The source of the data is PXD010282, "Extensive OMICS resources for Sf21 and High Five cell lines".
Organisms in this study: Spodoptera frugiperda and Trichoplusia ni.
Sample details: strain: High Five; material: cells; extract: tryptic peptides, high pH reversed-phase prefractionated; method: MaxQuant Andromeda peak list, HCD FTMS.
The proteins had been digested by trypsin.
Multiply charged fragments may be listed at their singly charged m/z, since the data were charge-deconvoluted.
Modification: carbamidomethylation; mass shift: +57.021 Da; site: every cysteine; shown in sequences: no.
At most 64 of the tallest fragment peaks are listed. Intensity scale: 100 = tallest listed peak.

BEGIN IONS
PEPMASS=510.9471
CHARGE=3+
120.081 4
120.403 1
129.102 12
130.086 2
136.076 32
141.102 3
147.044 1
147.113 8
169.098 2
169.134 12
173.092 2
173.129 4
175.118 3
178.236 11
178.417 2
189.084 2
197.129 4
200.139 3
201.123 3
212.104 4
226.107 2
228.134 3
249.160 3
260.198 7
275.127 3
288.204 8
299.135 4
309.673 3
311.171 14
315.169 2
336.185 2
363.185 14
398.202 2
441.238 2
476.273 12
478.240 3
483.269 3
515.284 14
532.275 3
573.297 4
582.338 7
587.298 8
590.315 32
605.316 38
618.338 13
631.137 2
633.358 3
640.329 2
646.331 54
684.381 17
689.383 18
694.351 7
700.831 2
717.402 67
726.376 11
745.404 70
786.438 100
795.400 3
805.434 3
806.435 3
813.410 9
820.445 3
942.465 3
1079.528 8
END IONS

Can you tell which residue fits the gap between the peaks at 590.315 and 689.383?
The residue mass of valine (V) is 99.068, which matches the gap of 99.068.

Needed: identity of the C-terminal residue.
Lysine, i.e. K.

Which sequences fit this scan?
YGTRPAVPVNISEK - 99%

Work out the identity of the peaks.
147.11 y1, 363.19 y3, 476.27 y4, 590.32 y5, 689.38 y6, 786.44 y7, 684.38 y13(2+), 478.24 b4, 646.33 b6, 745.40 b7, 129.10 y1-18, 130.09 y1-17, 173.09 y3-18(2+), 336.19 y6-18(2+), 618.34 a6, 717.40 a7, 141.10 PA-28 internal, 169.10 PA internal, 169.13 VP-28 internal, 173.13 IS-28 internal, 197.13 VP internal, 200.14 NI-28 internal, 201.12 IS internal, 228.13 NI internal, 311.17 PVN internal, 315.17 NIS internal, 640.33 PVNISE internal, 136.08 immonium Y